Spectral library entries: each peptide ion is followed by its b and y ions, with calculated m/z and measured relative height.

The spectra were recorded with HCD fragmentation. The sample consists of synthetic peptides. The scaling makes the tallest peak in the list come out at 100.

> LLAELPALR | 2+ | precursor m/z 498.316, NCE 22
227.175, 45 = b2
298.213, 9 = b3
385.232, 7 = y7++
427.255, 12 = b4
441.774, 7 = y8++
456.293, 36 = y4
540.339, 9 = b5
569.377, 16 = y5
698.420, 18 = y6
769.457, 100 = y7
882.541, 5 = y8

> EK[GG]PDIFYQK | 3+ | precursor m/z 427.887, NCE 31
147.113, 28 = y1
219.621, 3 = y3++
275.171, 33 = y2
372.188, 49 = b2
438.235, 100 = y3
455.737, 10 = y7++
568.275, 9 = b8++
584.267, 17 = b4
585.303, 82 = y4
697.352, 22 = b5
698.387, 15 = y5
813.414, 12 = y6
910.467, 8 = y7

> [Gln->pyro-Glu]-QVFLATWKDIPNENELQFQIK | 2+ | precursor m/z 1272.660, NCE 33
147.113, 10 = y1
260.197, 24 = y2
358.176, 53 = b3
388.255, 17 = y3
471.260, 92 = b4
535.324, 41 = y4
542.297, 58 = b5
643.345, 38 = b6
663.382, 24 = y5
763.388, 1 = b13++
776.466, 15 = y6
829.424, 3 = b7
858.452, 8 = y14++
884.931, 8 = b15++
905.509, 5 = y7
951.491, 5 = y15++
1002.015, 5 = y16++
1019.552, 10 = y8
1037.534, 3 = y17++
1072.546, 71 = b9
1079.036, 2 = b18++
1148.595, 5 = y9
1167.610, 5 = y19++
1185.630, 58 = b10
1262.638, 5 = y10
1282.683, 2 = b11
1359.690, 100 = y11
1396.726, 2 = b12
1472.774, 13 = y12
1525.769, 3 = b13
1587.801, 20 = y13
1715.896, 11 = y14
1768.854, 2 = b15
1881.938, 2 = b16
1901.976, 4 = y15

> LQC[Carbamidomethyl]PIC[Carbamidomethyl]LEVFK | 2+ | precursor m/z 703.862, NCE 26
147.113, 2 = y1
242.150, 66 = b2
294.181, 6 = y2
393.250, 3 = y3
402.181, 46 = b3
503.276, 6 = y8++
522.292, 4 = y4
583.291, 74 = y9++
612.317, 2 = b5
635.376, 4 = y5
647.320, 9 = y10++
795.407, 11 = y6
908.491, 4 = y7
1005.544, 100 = y8
1014.475, 1 = b8
1113.543, 2 = b9
1165.574, 100 = y9

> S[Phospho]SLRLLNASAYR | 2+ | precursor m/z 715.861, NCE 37
175.119, 53 = y1
338.182, 3 = y2
409.219, 15 = y3
496.251, 5 = y4
532.304, 8 = y9++
567.289, 29 = y5
588.846, 9 = y10++
632.362, 100 = y11++
681.331, 22 = y6
794.416, 25 = y7
907.500, 35 = y8

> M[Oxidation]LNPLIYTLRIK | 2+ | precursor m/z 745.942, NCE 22
147.113, 9 = y1
260.197, 8 = y2
261.127, 60 = b2
375.170, 45 = b3
416.298, 6 = y3
558.861, 6 = y9++
585.307, 13 = b5
615.882, 38 = y10++
630.430, 14 = y5
672.889, 12 = b11++
698.391, 23 = b6
793.493, 47 = y6
861.454, 7 = b7
906.577, 18 = y7
1116.714, 100 = y9
1230.757, 22 = y10
1344.771, 4 = b11